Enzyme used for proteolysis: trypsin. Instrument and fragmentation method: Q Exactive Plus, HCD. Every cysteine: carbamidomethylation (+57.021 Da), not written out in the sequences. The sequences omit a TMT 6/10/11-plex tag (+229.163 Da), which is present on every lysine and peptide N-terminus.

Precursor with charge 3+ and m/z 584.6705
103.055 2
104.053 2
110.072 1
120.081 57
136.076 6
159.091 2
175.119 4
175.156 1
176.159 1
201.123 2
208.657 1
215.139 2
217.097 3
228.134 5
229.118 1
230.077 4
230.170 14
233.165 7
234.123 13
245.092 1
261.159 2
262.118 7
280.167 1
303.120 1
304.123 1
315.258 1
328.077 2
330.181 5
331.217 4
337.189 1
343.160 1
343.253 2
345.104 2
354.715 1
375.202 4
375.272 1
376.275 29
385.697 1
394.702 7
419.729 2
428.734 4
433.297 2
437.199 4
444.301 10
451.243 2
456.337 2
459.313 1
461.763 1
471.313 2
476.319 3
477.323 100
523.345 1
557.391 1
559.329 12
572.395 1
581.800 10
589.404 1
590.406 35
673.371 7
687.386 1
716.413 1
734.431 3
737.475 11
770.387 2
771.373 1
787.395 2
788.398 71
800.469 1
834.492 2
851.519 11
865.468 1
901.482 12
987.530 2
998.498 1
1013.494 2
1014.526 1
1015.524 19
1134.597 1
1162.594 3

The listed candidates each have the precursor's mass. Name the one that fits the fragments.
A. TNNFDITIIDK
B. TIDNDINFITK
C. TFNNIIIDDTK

Option B, TIDNDINFITK. Count of matched b and y ions: 2 for A, 13 for B and 3 for C.

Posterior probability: 99%
Interpreted peaks: 120.081: immonium F, 201.123: int. ID-CO, 215.139: int. IT, 228.134: int. IN, 229.118: int. ID, 230.077: int. DN, 230.170: tag ion, 233.165: int. FI-CO, 234.123: int. NF-CO, 261.159: int. FI, 262.118: int. NF, 331.217: b1, 343.160: int. IDN, 345.104: int. DND, 375.202: int. INF, 376.275: y1, 444.301: b2, 459.313: y2-H2O, 477.323: y2, 559.329: b3, 572.395: y3-H2O, 590.406: y3, 673.371: b4, 737.475: y4, 770.387: b5-H2O, 771.373: b5-NH3, 788.398: b5, 834.492: y5-NH3, 851.519: y5, 901.482: b6, 987.530: a7, 998.498: b7-NH3, 1015.524: b7, 1134.597: a8, 1162.594: b8